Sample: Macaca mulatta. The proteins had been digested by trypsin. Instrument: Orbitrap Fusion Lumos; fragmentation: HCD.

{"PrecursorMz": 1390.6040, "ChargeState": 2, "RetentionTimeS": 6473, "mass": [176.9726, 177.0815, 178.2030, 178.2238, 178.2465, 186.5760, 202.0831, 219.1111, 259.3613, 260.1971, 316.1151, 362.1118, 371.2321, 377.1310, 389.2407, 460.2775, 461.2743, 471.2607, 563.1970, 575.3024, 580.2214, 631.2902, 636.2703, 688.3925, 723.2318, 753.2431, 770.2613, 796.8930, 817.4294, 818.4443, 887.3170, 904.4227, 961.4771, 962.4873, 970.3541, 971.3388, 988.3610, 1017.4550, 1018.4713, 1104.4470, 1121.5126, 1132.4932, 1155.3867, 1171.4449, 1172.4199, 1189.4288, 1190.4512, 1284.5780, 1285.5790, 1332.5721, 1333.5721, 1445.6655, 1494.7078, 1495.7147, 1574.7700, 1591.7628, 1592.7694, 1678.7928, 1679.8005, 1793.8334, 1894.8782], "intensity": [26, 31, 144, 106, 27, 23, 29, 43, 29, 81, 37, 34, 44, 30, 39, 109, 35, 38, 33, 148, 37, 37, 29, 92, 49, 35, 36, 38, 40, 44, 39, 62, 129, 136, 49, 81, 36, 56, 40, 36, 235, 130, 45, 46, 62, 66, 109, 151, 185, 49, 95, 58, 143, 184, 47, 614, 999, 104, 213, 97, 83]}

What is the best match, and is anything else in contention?
1. FASNC[Carbamidomethyl]C[Carbamidomethyl]FTNSPPLYC[Carbamidomethyl]GSEIDAELK: 0.99

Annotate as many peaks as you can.
202.0831  int SN
219.1111  b2
260.1971  y2
316.1151  int DAE
362.1118  int SNC[Carbamidomethyl]
371.2321  y3-H2O
389.2407  y3
460.2775  y4
471.2607  int PPLY
563.1970  b5-NH3
575.3024  y5
580.2214  b5
631.2902  int PPLYC[Carbamidomethyl]
688.3925  y6
723.2318  b6-NH3
817.4294  y7
887.3170  b7
961.4771  y9
962.4873  y9 isotope
970.3541  b8-H2O
971.3388  b8-NH3
988.3610  b8
1121.5126  y10
1171.4449  b10-H2O
1172.4199  b10-NH3
1189.4288  b10
1284.5780  y11
1285.5790  y11 isotope
1494.7078  y13
1495.7147  y13 isotope
1591.7628  y14
1592.7694  y14 isotope
1678.7928  y15

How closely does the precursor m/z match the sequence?
The theoretical value, m/z 1390.6037, yields a relative error of +0.2 ppm.

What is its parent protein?
Vitamin D-binding protein (GC, G7MT44), residues 464 to 487.

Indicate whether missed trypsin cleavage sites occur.
It has none.

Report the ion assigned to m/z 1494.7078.
m/z 1494.7078 represents y13, namely the last 13 residues (PLYCGSEIDAELK), charge 1+.